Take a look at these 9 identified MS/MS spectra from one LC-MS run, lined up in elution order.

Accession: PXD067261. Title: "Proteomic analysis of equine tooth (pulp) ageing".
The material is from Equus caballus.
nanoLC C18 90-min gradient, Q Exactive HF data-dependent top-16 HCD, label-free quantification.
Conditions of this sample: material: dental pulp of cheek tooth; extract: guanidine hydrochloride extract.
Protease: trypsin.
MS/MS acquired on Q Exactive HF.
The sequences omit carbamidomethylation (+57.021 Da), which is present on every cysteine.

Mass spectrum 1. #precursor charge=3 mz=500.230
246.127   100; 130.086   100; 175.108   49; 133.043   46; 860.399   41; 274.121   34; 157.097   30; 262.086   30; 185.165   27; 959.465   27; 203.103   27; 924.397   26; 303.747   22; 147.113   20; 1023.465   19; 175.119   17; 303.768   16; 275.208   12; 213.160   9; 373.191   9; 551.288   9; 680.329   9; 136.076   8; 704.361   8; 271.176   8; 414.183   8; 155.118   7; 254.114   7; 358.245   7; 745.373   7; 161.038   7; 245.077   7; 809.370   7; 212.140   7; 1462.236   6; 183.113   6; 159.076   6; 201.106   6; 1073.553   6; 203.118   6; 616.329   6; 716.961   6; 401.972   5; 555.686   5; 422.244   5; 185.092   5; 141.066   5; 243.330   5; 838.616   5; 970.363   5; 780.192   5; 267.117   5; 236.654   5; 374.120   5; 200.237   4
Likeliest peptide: TTCLVDEEEM[Oxidation]KK, firm, 99%
Bonds covered: 9 of 11
From protein: Inter-alpha-trypsin inhibitor heavy chain H1 (ITIH1, A0A9L0S1S1)
Order not shown by the fragments: C3-L4
Fragment matches:
246.127   100 "?"; 130.086   100 "y1-NH3"; 175.108   49 "a2"; 133.043   46 "immonium C(cam)"; 860.399   41 "y7-CH4SO"; 274.121   34 "?"; 157.097   30 "?"; 262.086   30 "?"; 185.165   27 "?"; 959.465   27 "y8-CH4SO"; 203.103   27 "b2"; 924.397   26 "y7"; 303.747   22 "?"; 147.113   20 "y1"; 1023.465   19 "y8"; 175.119   17 "?"; 303.768   16 "?"; 275.208   12 "y2"; 213.160   9 "?"; 373.191   9 "int(CLV)"; 551.288   9 "y4"; 680.329   9 "y5"; 136.076   8 "?"; 704.361   8 "?"; 271.176   8 "?"; 414.183   8 "?"; 155.118   7 "?"; 254.114   7 "?"; 358.245   7 "y3-CH4SO"; 745.373   7 "y6-CH4SO"; 161.038   7 "?"; 245.077   7 "?"; 809.370   7 "y6"; 212.140   7 "?"; 1462.236   6 "?"; 183.113   6 "?"; 159.076   6 "?"; 201.106   6 "?"; 1073.553   6 "?"; 203.118   6 "?"; 616.329   6 "y5-CH4SO"; 716.961   6 "?"; 401.972   5 "?"; 555.686   5 "?"; 422.244   5 "y3"; 185.092   5 "b2-H2O"; 141.066   5 "?"; 243.330   5 "?"; 838.616   5 "?"; 970.363   5 "?"; 780.192   5 "?"; 267.117   5 "?"; 236.654   5 "?"; 374.120   5 "int(DEE)"; 200.237   4 "?"

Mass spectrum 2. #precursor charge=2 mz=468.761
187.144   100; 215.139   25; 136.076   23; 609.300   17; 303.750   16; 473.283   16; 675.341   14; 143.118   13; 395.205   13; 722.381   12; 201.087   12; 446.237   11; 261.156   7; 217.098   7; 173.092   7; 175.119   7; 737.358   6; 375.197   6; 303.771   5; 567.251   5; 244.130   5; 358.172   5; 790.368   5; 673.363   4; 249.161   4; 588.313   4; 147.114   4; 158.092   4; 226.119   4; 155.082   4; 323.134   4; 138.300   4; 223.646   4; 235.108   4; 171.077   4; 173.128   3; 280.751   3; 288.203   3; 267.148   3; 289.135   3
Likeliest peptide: TLIYANNK, firm, 99%
Bonds covered: 6 of 7
Order not shown by the fragments: T1-L2
Fragment matches:
187.144   100 "a2"; 215.139   25 "b2"; 136.076   23 "immonium Y"; 609.300   17 "y5"; 303.750   16 "?"; 473.283   16 "?"; 675.341   14 "?"; 143.118   13 "?"; 395.205   13 "?"; 722.381   12 "y6"; 201.087   12 "?"; 446.237   11 "y4"; 261.156   7 "y2"; 217.098   7 "?"; 173.092   7 "?"; 175.119   7 "?"; 737.358   6 "?"; 375.197   6 "y3"; 303.771   5 "?"; 567.251   5 "?"; 244.130   5 "y2-NH3"; 358.172   5 "y3-NH3"; 790.368   5 "?"; 673.363   4 "?"; 249.161   4 "?"; 588.313   4 "?"; 147.114   4 "y1"; 158.092   4 "?"; 226.119   4 "?"; 155.082   4 "?"; 323.134   4 "?"; 138.300   4 "?"; 223.646   4 "?"; 235.108   4 "int(YA)"; 171.077   4 "?"; 173.128   3 "?"; 280.751   3 "?"; 288.203   3 "?"; 267.148   3 "?"; 289.135   3 "?"

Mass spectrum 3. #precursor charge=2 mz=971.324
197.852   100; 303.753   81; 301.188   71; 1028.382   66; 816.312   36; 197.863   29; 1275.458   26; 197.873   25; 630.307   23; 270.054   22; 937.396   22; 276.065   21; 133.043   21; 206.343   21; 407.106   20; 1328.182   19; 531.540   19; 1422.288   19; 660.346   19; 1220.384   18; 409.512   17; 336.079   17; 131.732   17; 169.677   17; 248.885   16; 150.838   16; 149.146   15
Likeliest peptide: CDMEMSCPDGYTCCR, good, 90%
Bonds covered: 4 of 14
From protein: Progranulin (GRN, F7AB03)
Order not shown by the fragments: C1-D2, E4-M5, S6-D9, G10-R15
Fragment matches:
197.852   100 "?"; 303.753   81 "?"; 301.188   71 "?"; 1028.382   66 "?"; 816.312   36 "y6"; 197.863   29 "?"; 1275.458   26 "y10"; 197.873   25 "?"; 630.307   23 "?"; 270.054   22 "?"; 937.396   22 "?"; 276.065   21 "b2"; 133.043   21 "a1"; 206.343   21 "?"; 407.106   20 "b3"; 1328.182   19 "?"; 531.540   19 "?"; 1422.288   19 "?"; 660.346   19 "?"; 1220.384   18 "?"; 409.512   17 "?"; 336.079   17 "?"; 131.732   17 "?"; 169.677   17 "?"; 248.885   16 "?"; 150.838   16 "?"; 149.146   15 "?"

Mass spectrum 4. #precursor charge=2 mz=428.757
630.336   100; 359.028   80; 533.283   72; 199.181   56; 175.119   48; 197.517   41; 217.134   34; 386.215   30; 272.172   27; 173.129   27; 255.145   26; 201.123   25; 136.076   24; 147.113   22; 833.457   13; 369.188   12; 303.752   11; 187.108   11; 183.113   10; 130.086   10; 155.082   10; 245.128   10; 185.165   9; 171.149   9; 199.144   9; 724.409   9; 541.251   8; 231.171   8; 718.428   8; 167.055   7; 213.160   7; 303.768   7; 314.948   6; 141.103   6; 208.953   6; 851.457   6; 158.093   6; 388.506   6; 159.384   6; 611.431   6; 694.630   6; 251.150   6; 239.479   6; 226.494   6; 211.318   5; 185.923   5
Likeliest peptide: LLPFNPR, firm, 99%
Bonds covered: 5 of 6
From protein: Endonuclease domain containing 1 (ENDOD1, F6RVV9)
Order not shown by the fragments: none
Fragment matches:
630.336   100 "y5"; 359.028   80 "?"; 533.283   72 "y4"; 199.181   56 "a2"; 175.119   48 "y1"; 197.517   41 "?"; 217.134   34 "int(PF-CO)"; 386.215   30 "y3"; 272.172   27 "y2"; 173.129   27 "?"; 255.145   26 "y2-NH3"; 201.123   25 "?"; 136.076   24 "?"; 147.113   22 "?"; 833.457   13 "?"; 369.188   12 "y3-NH3"; 303.752   11 "?"; 187.108   11 "?"; 183.113   10 "?"; 130.086   10 "?"; 155.082   10 "?"; 245.128   10 "int(PF)"; 185.165   9 "?"; 171.149   9 "?"; 199.144   9 "?"; 724.409   9 "?"; 541.251   8 "?"; 231.171   8 "?"; 718.428   8 "?"; 167.055   7 "?"; 213.160   7 "?"; 303.768   7 "?"; 314.948   6 "?"; 141.103   6 "?"; 208.953   6 "?"; 851.457   6 "?"; 158.093   6 "y1-NH3"; 388.506   6 "?"; 159.384   6 "?"; 611.431   6 "?"; 694.630   6 "?"; 251.150   6 "?"; 239.479   6 "?"; 226.494   6 "?"; 211.318   5 "?"; 185.923   5 "?"

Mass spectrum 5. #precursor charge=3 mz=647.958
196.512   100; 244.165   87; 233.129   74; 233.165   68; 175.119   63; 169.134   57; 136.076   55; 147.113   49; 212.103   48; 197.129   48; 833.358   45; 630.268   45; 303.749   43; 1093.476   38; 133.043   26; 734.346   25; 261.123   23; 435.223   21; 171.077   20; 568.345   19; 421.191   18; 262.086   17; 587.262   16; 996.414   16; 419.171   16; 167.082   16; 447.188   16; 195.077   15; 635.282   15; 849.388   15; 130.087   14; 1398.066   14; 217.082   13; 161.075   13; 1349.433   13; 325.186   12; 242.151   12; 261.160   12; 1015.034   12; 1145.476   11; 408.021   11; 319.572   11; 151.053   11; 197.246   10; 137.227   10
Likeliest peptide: FLCTGGVNPYADPNTCR, good, 90%
Bonds covered: 6 of 16
Order not shown by the fragments: F1-L2, T4-N8, A11-C16
Fragment matches:
196.512   100 "?"; 244.165   87 "?"; 233.129   74 "?"; 233.165   68 "a2"; 175.119   63 "y1"; 169.134   57 "?"; 136.076   55 "immonium Y"; 147.113   49 "?"; 212.103   48 "?"; 197.129   48 "?"; 833.358   45 "y7"; 630.268   45 "y5-NH3"; 303.749   43 "?"; 1093.476   38 "y9"; 133.043   26 "immonium C(cam)"; 734.346   25 "?"; 261.123   23 "?"; 435.223   21 "?"; 171.077   20 "?"; 568.345   19 "?"; 421.191   18 "b3"; 262.086   17 "?"; 587.262   16 "?"; 996.414   16 "y8"; 419.171   16 "y3-NH3"; 167.082   16 "?"; 447.188   16 "int(PYAD)"; 195.077   15 "?"; 635.282   15 "?"; 849.388   15 "b8"; 130.087   14 "?"; 1398.066   14 "?"; 217.082   13 "?"; 161.075   13 "?"; 1349.433   13 "?"; 325.186   12 "?"; 242.151   12 "?"; 261.160   12 "b2"; 1015.034   12 "?"; 1145.476   11 "?"; 408.021   11 "?"; 319.572   11 "?"; 151.053   11 "?"; 197.246   10 "?"; 137.227   10 "?"

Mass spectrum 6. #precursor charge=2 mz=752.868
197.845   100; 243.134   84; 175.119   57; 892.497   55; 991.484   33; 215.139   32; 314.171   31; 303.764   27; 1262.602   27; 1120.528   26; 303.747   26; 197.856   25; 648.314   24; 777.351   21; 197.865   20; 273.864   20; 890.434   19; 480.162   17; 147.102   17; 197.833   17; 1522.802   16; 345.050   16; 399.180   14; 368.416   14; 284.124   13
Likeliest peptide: LEAAETLEECALR, firm, 99%
Bonds covered: 8 of 12
From protein: Kinesin light chain (KLC4, A0A9L0SUP8)
Order not shown by the fragments: L1-E2, E9-L12
Fragment matches:
197.845   100 "?"; 243.134   84 "b2"; 175.119   57 "y1"; 892.497   55 "?"; 991.484   33 "y8"; 215.139   32 "a2"; 314.171   31 "b3"; 303.764   27 "?"; 1262.602   27 "y11"; 1120.528   26 "y9"; 303.747   26 "?"; 197.856   25 "?"; 648.314   24 "y5"; 777.351   21 "y6"; 197.865   20 "?"; 273.864   20 "?"; 890.434   19 "y7"; 480.162   17 "?"; 147.102   17 "?"; 197.833   17 "?"; 1522.802   16 "?"; 345.050   16 "?"; 399.180   14 "?"; 368.416   14 "?"; 284.124   13 "?"

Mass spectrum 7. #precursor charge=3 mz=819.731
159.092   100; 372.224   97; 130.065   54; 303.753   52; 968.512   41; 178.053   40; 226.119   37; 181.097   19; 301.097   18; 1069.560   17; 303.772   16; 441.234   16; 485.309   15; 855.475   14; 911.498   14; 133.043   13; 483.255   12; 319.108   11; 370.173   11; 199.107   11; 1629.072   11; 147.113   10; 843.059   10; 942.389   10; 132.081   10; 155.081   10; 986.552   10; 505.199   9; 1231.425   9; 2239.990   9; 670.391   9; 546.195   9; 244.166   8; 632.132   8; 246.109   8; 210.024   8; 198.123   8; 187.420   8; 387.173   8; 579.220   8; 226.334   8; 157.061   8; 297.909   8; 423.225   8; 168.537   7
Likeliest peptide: CSATGSPTPTLEWTGGPSGQLPQK, good, 90%
Bonds covered: 8 of 23
From protein: Basement membrane-specific heparan sulfate proteoglycan core protein (HSPG2, F7DMY7)
Order not shown by the fragments: C1-A3, T4-W13, G16-S18, G19-Q20, P22-Q23
Fragment matches:
159.092   100 "immonium W"; 372.224   97 "y3"; 130.065   54 "?"; 303.753   52 "?"; 968.512   41 "y10"; 178.053   40 "?"; 226.119   37 "int(PQ)"; 181.097   19 "int(PT-H2O)"; 301.097   18 "b3-H2O"; 1069.560   17 "y11"; 303.772   16 "?"; 441.234   16 "int(PTLE)"; 485.309   15 "y4"; 855.475   14 "?"; 911.498   14 "y9"; 133.043   13 "a1"; 483.255   12 "int(PSGQL)"; 319.108   11 "b3"; 370.173   11 "int(PSGQ)"; 199.107   11 "int(PT)"; 1629.072   11 "?"; 147.113   10 "y1"; 843.059   10 "?"; 942.389   10 "b10-H2O"; 132.081   10 "?"; 155.081   10 "int(GP)"; 986.552   10 "?"; 505.199   9 "?"; 1231.425   9 "?"; 2239.990   9 "?"; 670.391   9 "y6"; 546.195   9 "b6-H2O"; 244.166   8 "?"; 632.132   8 "?"; 246.109   8 "int(TGS)"; 210.024   8 "?"; 198.123   8 "int(PQ-CO)"; 187.420   8 "?"; 387.173   8 "?"; 579.220   8 "?"; 226.334   8 "?"; 157.061   8 "?"; 297.909   8 "?"; 423.225   8 "?"; 168.537   7 "?"

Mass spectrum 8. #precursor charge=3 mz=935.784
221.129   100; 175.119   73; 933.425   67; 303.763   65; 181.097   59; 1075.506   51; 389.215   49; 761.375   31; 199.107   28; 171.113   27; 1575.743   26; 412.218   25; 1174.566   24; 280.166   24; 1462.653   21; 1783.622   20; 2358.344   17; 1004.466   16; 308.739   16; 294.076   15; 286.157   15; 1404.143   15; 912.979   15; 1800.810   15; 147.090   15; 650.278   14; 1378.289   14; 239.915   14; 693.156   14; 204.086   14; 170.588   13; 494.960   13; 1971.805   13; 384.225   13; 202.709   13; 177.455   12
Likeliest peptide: TFPTVNPSTGEVICQVAAGDKEDVDR, good, 90%
Bonds covered: 9 of 25
From protein: Aldehyde dehydrogenase, mitochondrial (ALDH2, P12762)
Order not shown by the fragments: T1-V12, C14-Q15, G19-D20, K21-D23, V24-D25
Fragment matches:
221.129   100 "a2"; 175.119   73 "y1"; 933.425   67 "y8"; 303.763   65 "?"; 181.097   59 "int(PT-H2O)"; 1075.506   51 "y10"; 389.215   49 "y3"; 761.375   31 "y6"; 199.107   28 "int(PT)"; 171.113   27 "int(VA)"; 1575.743   26 "y14"; 412.218   25 "int(PTVN)"; 1174.566   24 "y11"; 280.166   24 "?"; 1462.653   21 "y13"; 1783.622   20 "?"; 2358.344   17 "?"; 1004.466   16 "y9"; 308.739   16 "?"; 294.076   15 "?"; 286.157   15 "?"; 1404.143   15 "?"; 912.979   15 "?"; 1800.810   15 "?"; 147.090   15 "?"; 650.278   14 "?"; 1378.289   14 "?"; 239.915   14 "?"; 693.156   14 "?"; 204.086   14 "?"; 170.588   13 "?"; 494.960   13 "?"; 1971.805   13 "?"; 384.225   13 "?"; 202.709   13 "?"; 177.455   12 "?"

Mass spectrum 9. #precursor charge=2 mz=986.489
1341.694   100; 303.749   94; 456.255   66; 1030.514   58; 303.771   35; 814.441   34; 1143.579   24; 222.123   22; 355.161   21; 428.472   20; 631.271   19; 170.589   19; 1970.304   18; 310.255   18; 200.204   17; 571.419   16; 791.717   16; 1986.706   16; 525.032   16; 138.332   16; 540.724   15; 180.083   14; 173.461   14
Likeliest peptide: [Gln->pyro-Glu]-QKEFDPTITDASLSPPSR, good, 90%
Bonds covered: 4 of 17
From protein: Caldesmon 1 (CALD1, A0A3Q2I686)
Order not shown by the fragments: Q1-D5, P6-I8, T9-D10, A11-S14, P15-R18
Fragment matches:
1341.694   100 "y13"; 303.749   94 "?"; 456.255   66 "y4"; 1030.514   58 "y10"; 303.771   35 "?"; 814.441   34 "y8"; 1143.579   24 "?"; 222.123   22 "b2-H2O"; 355.161   21 "?"; 428.472   20 "?"; 631.271   19 "b5"; 170.589   19 "?"; 1970.304   18 "?"; 310.255   18 "?"; 200.204   17 "?"; 571.419   16 "?"; 791.717   16 "?"; 1986.706   16 "?"; 525.032   16 "?"; 138.332   16 "?"; 540.724   15 "?"; 180.083   14 "?"; 173.461   14 "?"